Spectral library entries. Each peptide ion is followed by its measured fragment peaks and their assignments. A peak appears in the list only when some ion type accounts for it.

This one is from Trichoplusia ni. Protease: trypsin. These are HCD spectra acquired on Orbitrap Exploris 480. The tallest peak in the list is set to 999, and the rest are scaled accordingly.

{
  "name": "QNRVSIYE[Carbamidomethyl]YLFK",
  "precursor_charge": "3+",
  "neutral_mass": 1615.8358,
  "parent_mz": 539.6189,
  "m_z": [120.081, 129.102, 136.076, 147.113, 284.154, 294.182, 322.140, 350.135, 382.183, 463.218, 513.200, 567.299, 568.285, 570.329, 585.311, 681.366, 698.395, 744.900, 756.392, 844.438, 919.461],
  "height": [193, 208, 999, 124, 96, 305, 134, 296, 109, 102, 120, 106, 306, 192, 251, 349, 145, 121, 222, 182, 305],
  "label": ["F immonium", "y1-H2O", "Y immonium", "y1", "b5-H2O++", "y2", "int(YE[Carbamidomethyl]-CO)", "int(YE[Carbamidomethyl])", "b3-NH3", "int(IYE[Carbamidomethyl])", "int(YE[Carbamidomethyl]Y)", "b5-H2O", "b5-NH3", "y4", "b5", "b6-NH3", "b6", "y11++", "y5", "b7-NH3", "y6"]
}
Match probability: 90%

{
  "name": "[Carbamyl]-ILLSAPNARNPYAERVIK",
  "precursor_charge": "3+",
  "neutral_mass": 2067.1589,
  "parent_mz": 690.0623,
  "m_z": [129.102, 130.086, 136.076, 147.113, 157.097, 199.180, 201.123, 227.175, 242.186, 260.197, 270.181, 383.266, 452.287, 515.368, 715.451, 755.910, 764.423, 791.434, 791.933, 799.940, 834.455, 834.948, 843.457, 890.996, 891.491, 899.999, 948.033, 956.542, 975.560, 1089.607],
  "height": [592, 38, 62, 55, 519, 100, 29, 61, 24, 24, 456, 54, 43, 29, 23, 66, 411, 22, 23, 246, 23, 127, 999, 47, 67, 668, 71, 337, 39, 23],
  "label": ["a1", "y1-NH3", "Y immonium", "y1", "b1", "int(LL-CO)", "int(LS)", "int(LL)", "a2", "y2", "b2", "b3", "b4-H2O", "y4", "y6", "y13-NH3++", "y13++", "y14-NH3++", "y14-NH3++ iso1", "y14++", "y15-H2O++", "y15-NH3++", "y15++", "y16-H2O++", "y16-NH3++", "y16++", "y17-NH3++", "y17++", "y8", "y9"]
}
Match probability: 90%

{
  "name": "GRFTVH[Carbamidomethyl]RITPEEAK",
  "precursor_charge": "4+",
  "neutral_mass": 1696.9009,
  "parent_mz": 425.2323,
  "m_z": [120.081, 129.102, 130.086, 147.113, 197.103, 199.108, 200.139, 214.130, 218.150, 227.102, 287.147, 304.503, 329.182, 342.201, 347.191, 356.145, 375.880, 378.200, 408.232, 420.729, 420.980, 434.250, 444.234, 447.738, 451.245, 456.250, 458.225, 462.246, 476.234, 494.259, 504.280, 512.793, 533.316, 554.312, 561.315, 563.317, 569.303, 573.287, 667.850, 676.365, 740.886],
  "height": [161, 999, 754, 629, 147, 91, 82, 152, 540, 191, 111, 379, 188, 92, 98, 192, 332, 133, 95, 200, 109, 95, 83, 240, 505, 347, 90, 395, 102, 251, 87, 91, 109, 280, 132, 388, 264, 240, 75, 927, 383],
  "label": ["F immonium", "y1-H2O", "y1-NH3", "y1", "b2-NH3", "int(TP)", "y2-H2O", "b2", "y2", "int(PE)", "y5++", "b7+++", "y3-H2O", "b8+++", "y3", "int(PEE)", "b9+++", "b6++", "b10+++", "precursor-H2O++++", "precursor-NH3++++", "a4", "b4-H2O", "b7-NH3++", "b11+++", "b7++", "y4-H2O", "b4", "y4", "b12+++", "b8-NH3++", "b8++", "a5", "b9-H2O++", "b5", "b9++", "y9++", "y5", "b11-NH3++", "b11++", "b12++"]
}
Match probability: 90%